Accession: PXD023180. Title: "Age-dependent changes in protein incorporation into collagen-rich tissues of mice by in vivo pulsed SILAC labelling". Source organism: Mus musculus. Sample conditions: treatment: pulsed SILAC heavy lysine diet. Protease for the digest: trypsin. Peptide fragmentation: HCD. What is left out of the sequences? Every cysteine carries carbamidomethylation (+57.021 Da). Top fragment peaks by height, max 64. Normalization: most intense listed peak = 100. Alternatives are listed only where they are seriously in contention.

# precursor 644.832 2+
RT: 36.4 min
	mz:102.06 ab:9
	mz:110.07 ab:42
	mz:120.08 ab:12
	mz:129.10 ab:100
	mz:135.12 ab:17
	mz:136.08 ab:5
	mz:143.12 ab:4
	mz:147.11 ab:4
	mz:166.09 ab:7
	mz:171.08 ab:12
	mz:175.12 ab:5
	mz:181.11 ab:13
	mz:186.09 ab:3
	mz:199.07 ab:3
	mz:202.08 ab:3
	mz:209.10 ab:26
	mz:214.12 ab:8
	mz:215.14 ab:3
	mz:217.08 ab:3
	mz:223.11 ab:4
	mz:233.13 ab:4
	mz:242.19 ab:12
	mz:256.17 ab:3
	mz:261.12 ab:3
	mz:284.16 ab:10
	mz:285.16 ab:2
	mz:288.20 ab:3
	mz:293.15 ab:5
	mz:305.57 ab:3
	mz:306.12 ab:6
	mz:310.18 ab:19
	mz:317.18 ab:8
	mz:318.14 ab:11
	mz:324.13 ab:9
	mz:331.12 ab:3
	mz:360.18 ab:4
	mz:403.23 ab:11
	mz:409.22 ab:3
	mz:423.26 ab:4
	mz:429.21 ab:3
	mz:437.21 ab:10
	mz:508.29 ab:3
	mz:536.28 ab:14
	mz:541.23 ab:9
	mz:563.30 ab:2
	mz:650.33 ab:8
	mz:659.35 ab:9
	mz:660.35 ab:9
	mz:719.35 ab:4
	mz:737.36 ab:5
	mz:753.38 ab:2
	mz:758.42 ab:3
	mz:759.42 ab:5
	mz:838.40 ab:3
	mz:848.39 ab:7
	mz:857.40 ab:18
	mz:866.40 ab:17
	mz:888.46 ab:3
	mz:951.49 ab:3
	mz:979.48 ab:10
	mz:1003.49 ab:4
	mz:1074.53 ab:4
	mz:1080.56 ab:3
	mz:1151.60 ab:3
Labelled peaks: 102.06 imm E, 110.07 imm H, 136.08 imm Y, 181.11 a2, 209.10 b2, 293.15 y2-NH3, 306.12 b3-H2O, 310.18 y2, 324.13 b3, 331.12 int NSE, 360.18 b7-H2O(2+), 409.22 a4, 423.26 y3, 437.21 b4, 508.29 a5, 536.28 b5, 650.33 b6, 719.35 b7-H2O, 737.36 b7, 753.38 y6, 838.40 a8, 848.39 b8-H2O, 866.40 b8, 951.49 a9, 979.48 b9, 1080.56 y9, 1151.60 y10
Match: HADLVNSELKY (prob. 99%)
PTMs: none
Chemical formula: C57H89N15O19
Theoretical neutral mass: 1287.6459 Da
Share of listed intensity explained: 42%
Bond coverage: 9 of 10
Organism: Mus musculus
Measured neutral mass: 1287.649 Da
Specificity: one end was not made by the enzyme
Stretches of unproven order: K10-Y11